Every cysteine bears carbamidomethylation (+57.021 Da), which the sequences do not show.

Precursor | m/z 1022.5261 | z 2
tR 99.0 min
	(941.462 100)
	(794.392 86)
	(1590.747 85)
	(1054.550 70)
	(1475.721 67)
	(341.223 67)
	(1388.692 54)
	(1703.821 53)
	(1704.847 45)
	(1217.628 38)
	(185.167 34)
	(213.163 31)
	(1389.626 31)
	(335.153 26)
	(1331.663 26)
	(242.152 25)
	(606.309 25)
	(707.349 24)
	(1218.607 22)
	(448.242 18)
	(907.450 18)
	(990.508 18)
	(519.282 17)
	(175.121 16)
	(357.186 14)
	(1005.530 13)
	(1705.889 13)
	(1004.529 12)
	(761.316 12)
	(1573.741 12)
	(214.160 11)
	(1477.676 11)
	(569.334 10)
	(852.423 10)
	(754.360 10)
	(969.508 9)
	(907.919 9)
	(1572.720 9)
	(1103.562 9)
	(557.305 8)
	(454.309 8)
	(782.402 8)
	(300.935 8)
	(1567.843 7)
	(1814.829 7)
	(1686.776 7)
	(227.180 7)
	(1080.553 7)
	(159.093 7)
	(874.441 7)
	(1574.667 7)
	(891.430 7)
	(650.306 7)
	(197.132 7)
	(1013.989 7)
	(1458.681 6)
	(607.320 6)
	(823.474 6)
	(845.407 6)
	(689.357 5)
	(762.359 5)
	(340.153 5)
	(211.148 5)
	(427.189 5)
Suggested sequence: VLQLDSGNYLFSTSAICR (99%)
Modifications: only the fixed ones
Calculated mass: 2043.0095 Da
Share of listed intensity explained: 75%
From protein: Methionine--tRNA ligase, cytoplasmic (MARS1, P56192)
Precursor neutral mass: 2043.038 Da
Termini: one end was not made by the enzyme
Marked peaks:
175.121 → y1
335.153 → y2
448.242 → y3
519.282 → y4
606.309 → y5
707.349 → y6
794.392 → y7
941.462 → y8
1054.550 → y9
1217.628 → y10
1331.663 → y11
1388.692 → y12
1475.721 → y13
1590.747 → y14
1703.821 → y15
852.423 → y15²⁺
213.163 → b2
341.223 → b3
454.309 → b4
569.334 → b5
990.508 → b9
689.357 → y6-H2O
1458.681 → y13-NH3
1572.720 → y14-H2O
1573.741 → y14-NH3
1686.776 → y15-NH3
1814.829 → y16-NH3
907.450 → y16-H2O²⁺
907.919 → y16-NH3²⁺
185.167 → a2
1013.989 → p-NH3²⁺
214.160 → internal LQ-CO
242.152 → internal LQ

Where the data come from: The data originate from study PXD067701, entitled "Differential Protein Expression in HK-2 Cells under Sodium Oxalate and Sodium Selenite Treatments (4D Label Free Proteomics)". This sample is of Homo sapiens origin. The sample: strain: HK-2; material: cells. For digestion, trypsin was used. Tandem mass spectra were obtained on Q Exactive by means of HCD fragmentation.